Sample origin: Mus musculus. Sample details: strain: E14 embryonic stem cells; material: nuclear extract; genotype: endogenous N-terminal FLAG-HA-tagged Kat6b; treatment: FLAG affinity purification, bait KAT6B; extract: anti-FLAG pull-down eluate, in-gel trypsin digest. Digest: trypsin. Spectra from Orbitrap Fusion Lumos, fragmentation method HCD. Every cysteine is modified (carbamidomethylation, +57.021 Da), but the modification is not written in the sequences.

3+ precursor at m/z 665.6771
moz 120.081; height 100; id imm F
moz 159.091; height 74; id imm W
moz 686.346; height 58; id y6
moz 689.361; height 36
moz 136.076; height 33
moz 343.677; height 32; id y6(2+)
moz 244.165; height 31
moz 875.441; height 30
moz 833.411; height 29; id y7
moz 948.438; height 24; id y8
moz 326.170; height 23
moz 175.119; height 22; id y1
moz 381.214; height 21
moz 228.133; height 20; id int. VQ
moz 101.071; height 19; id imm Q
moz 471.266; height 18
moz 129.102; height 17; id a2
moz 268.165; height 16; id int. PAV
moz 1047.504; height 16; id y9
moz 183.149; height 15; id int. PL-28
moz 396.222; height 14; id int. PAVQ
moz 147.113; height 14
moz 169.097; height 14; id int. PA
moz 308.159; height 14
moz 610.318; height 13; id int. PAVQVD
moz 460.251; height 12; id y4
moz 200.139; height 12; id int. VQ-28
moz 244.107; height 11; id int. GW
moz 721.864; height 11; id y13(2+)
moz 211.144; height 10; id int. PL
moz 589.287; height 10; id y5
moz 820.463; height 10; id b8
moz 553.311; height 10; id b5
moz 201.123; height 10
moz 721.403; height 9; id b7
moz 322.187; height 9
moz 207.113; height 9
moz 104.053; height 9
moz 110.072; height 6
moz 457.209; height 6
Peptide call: VGWPLPAVQVDFPEGIDR [90%]
Elemental formula: C93H139N23O26
Precursor error: -8.4 ppm
Bonds covered: 10 of 17
Protein: DEAH (Asp-Glu-Ala-His) box polypeptide 37 (Dhx37, Q6NZL1)
Species: Mus musculus
Order taken from the database: V1-L5, P6-A7, G15-D17